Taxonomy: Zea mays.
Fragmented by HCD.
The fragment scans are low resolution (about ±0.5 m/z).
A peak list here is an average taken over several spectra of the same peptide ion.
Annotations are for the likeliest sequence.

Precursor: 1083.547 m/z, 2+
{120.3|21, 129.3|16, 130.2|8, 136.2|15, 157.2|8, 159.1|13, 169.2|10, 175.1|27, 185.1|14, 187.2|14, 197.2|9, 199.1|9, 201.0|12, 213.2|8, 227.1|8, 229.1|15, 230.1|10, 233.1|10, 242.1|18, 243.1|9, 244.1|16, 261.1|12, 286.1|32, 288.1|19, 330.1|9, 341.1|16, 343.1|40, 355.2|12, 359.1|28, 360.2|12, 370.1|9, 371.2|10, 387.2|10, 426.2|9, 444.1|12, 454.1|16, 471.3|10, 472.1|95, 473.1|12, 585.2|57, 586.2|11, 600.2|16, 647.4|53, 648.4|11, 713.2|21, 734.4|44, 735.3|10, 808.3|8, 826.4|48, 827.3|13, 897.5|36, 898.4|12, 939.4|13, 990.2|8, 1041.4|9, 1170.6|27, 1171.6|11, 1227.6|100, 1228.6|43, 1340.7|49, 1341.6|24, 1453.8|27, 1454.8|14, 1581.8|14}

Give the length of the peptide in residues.
It contains 19 residues.

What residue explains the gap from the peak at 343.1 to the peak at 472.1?
The residue mass of glutamate (E) is 129.0, which matches the gap of 129.0.

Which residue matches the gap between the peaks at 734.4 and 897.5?
The peaks are 163.1 apart, matching tyrosine (Y) with residue mass 163.1.

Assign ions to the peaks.
y1 +R 175.1
y2 +I 288.1
y3 +V 387.2
y5 +PY 647.4
y6 +S 734.4
y7 +Y 897.5
y9 +SW 1170.6
y10 +G 1227.6
y11 +L 1340.7
y12 +L 1453.8
y13 +Q 1581.8
b2 +(ac)-AD 229.1
b3 +G 286.1
b4 +G 343.1
b5 +E 472.1
b6 +L 585.2
b7 +Q 713.2
b8 +L 826.4
b9 +L 939.4
y1-H2O 157.2
y3-NH3 370.1
b5-H2O 454.1
b8-H2O 808.3
a2 201.0
a5 444.1
imm(Y) 136.2
imm(W) 159.1
b5 13C 473.1
b6 13C 586.2
y5 13C 648.4
y6 13C 735.3
b8 13C 827.3
y7 13C 898.4
y9 13C 1171.6
y10 13C 1228.6
y11 13C 1341.6
y12 13C 1454.8

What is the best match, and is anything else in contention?
(ac)-ADGGELQLLGSWYSPYVIR
Posterior probability: 99%

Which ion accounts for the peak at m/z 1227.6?
Identity of m/z 1227.6: y10 - the last 10 residues (GSWYSPYVIR), charge 1+.

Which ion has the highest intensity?
The m/z 1227.6 peak is y10, meaning the last 10 residues (GSWYSPYVIR), charge 1+.

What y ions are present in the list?
y1, y2, y3, y5, y6, y7, y9, y10, y11, y12 and y13.

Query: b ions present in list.
b2, b3, b4, b5, b6, b7, b8 and b9.